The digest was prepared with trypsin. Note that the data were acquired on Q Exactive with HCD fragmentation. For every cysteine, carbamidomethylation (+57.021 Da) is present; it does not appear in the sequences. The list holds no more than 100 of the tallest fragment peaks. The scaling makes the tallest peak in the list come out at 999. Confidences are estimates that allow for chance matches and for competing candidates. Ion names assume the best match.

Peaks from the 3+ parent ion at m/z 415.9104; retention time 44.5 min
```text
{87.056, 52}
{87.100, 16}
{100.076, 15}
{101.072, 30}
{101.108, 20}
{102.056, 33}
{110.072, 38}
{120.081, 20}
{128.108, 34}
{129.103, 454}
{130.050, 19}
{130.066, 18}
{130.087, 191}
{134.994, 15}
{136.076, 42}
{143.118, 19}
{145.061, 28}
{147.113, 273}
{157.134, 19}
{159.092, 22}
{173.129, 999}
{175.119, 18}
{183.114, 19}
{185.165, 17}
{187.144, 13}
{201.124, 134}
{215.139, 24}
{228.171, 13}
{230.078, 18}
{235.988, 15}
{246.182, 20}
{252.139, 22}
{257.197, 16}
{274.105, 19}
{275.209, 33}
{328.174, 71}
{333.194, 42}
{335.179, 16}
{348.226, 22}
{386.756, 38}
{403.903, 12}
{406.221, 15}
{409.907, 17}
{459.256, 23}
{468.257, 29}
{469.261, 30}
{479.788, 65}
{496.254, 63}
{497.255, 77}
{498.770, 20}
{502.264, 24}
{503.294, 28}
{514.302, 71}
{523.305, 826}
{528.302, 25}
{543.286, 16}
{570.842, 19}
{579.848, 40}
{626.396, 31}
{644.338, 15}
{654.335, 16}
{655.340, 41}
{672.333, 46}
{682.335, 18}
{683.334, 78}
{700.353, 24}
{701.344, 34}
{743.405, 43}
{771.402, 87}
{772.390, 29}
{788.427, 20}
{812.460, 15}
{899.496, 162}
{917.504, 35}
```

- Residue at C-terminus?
  K = lysine.

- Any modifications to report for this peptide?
  No, there is none to report.

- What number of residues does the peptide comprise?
  A total of 11 residues.

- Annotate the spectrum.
  147.113,y1 +K
275.209,y2 +K
386.756,y6++
479.788,y8++ +GE
523.305,y9++ +S
579.848,y10++ +L
201.124,b2 +SL
743.405,b7
129.103,y1-H2O
130.087,y1-NH3
257.197,y2-H2O
514.302,y9-H2O++
570.842,y10-H2O++
183.114,b2-H2O
173.129,a2
409.907,parent-H2O+++
145.061,internal SG
228.171,internal VK
274.105,internal SGE
101.108,K immonium
102.056,E immonium

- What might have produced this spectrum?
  {"SLSGELREVKK": "confident"}

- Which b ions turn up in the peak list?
  b2 and b7.

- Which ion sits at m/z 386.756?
  m/z 386.756 represents y6++, namely the last 6 residues (LREVKK), charge 2+.

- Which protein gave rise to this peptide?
  Cell division cycle and apoptosis regulator protein 1 (Ccar1, Q8CH18), residues 1074 to 1084.